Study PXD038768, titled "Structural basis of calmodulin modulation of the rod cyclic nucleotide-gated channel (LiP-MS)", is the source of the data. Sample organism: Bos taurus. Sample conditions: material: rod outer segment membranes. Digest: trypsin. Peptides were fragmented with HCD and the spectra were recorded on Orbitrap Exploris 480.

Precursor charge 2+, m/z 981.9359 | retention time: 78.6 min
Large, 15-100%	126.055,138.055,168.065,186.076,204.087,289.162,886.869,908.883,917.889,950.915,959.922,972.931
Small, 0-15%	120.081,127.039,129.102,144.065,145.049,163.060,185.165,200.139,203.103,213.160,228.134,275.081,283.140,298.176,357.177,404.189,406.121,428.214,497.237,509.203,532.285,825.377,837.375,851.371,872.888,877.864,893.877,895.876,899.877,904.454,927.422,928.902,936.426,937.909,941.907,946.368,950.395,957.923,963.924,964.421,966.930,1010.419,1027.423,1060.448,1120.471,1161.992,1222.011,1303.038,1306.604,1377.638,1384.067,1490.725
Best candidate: unidentified
Precursor neutral mass: 1961.857 Da